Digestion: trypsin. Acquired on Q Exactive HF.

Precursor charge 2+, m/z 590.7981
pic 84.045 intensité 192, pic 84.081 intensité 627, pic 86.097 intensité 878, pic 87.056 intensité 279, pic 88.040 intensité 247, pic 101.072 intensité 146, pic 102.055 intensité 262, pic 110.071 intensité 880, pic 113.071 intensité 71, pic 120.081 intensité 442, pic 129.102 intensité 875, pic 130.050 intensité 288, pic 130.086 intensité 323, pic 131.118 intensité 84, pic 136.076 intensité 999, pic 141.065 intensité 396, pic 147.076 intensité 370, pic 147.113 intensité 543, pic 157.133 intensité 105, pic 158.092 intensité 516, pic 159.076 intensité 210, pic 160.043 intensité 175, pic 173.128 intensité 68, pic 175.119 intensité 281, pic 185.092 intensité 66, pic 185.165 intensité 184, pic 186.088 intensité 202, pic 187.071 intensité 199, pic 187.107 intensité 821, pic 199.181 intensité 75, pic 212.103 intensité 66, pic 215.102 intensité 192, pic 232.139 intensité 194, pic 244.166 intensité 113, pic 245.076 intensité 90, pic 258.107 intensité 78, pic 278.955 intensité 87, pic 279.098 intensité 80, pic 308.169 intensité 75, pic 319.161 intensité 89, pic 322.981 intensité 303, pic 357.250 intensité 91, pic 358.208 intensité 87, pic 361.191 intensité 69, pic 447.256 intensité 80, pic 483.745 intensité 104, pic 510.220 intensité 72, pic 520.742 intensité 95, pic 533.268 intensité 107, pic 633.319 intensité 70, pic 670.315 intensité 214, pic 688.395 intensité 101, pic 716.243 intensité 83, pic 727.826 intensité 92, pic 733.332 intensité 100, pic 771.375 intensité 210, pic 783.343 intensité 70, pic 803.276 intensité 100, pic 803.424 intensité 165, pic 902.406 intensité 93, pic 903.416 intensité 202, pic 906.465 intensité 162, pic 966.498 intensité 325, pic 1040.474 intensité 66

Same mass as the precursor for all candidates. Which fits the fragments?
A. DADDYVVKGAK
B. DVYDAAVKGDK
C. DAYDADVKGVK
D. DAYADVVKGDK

B - DVYDAAVKGDK. In terms of matched b and y ions, the counts are 2 for A, 8 for B, 2 for C and 4 for D.

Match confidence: very high, 99%
Assigned peaks: y1 = 147.113, y3 = 319.161, y4 = 447.256, y7 = 688.395, y8 = 803.424, y9 = 966.498, y9^2 = 483.745, b2 = 215.102, y1-H2O = 129.102, y1-NH3 = 130.086, a1 = 88.040, a2 = 187.107, DAA internal = 258.107, immonium K-NH3 = 84.081, immonium Y = 136.076